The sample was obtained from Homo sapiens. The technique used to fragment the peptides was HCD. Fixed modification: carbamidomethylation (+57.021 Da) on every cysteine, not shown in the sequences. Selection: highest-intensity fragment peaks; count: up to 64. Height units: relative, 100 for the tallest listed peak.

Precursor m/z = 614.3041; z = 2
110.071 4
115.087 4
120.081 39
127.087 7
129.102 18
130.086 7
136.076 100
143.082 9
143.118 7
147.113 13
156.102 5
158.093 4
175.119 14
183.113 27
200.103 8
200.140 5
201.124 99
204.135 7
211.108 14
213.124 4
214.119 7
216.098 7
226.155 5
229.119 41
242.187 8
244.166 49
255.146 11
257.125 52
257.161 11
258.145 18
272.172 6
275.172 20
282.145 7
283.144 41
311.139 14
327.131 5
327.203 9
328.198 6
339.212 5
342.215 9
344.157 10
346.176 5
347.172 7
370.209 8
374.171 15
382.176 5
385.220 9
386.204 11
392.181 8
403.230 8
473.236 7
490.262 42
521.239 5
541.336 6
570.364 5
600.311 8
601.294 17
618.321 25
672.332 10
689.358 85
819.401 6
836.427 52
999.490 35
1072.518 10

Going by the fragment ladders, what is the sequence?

For the precursor at m/z 614.3041 in charge state 2+, the neutral mass is 1226.594 Da.

y series, reading in from the C-terminus, initial value water plus a proton (19.018):
y1 147.113: +128.095 = K
y2 275.172: +128.059 = Q
y3 403.230: +128.058 = Q
y4 490.262: +87.032 = S
y5 618.321: +128.059 = Q
y6 689.358: +71.037 = A
y7 836.427: +147.069 = F
y8 999.490: +163.063 = Y
Final y -> MH+: 228.11 = a gap (could be D + L/I, or E + V, or M + P, in either order)

b ions in order from the N-terminus, measured from a proton (1.007):
b2 229.119: +228.112 = a gap (could be D + L/I, or E + V, or M + P, in either order)
b3 392.181: +163.062 = Y

Sequence with mass gaps: {228.112}YFAQSQQK.

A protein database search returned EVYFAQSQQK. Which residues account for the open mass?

EV accounts for the 228.112 gap (calc. 228.111).
The whole peptide comes to 1226.593 Da, against 1226.594 measured.

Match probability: 0.99
Ions assigned: [(147.11, "y1"), (275.17, "y2"), (403.23, "y3"), (490.26, "y4"), (618.32, "y5"), (689.36, "y6"), (836.43, "y7"), (999.49, "y8"), (229.12, "b2"), (392.18, "b3"), (129.10, "y1-18"), (130.09, "y1-17"), (257.16, "y2-18"), (258.15, "y2-17"), (385.22, "y3-18"), (386.20, "y3-17"), (473.24, "y4-17"), (600.31, "y5-18"), (601.29, "y5-17"), (672.33, "y6-17"), (819.40, "y7-17"), (211.11, "b2-18"), (374.17, "b3-18"), (521.24, "b4-18"), (201.12, "a2"), (200.10, "int. AQ"), (216.10, "int. QS"), (257.13, "int. QQ"), (283.14, "int. YF-28"), (311.14, "int. YF"), (344.16, "int. QSQ"), (347.17, "int. FAQ"), (382.18, "int. YFA"), (120.08, "F immonium"), (136.08, "Y immonium")]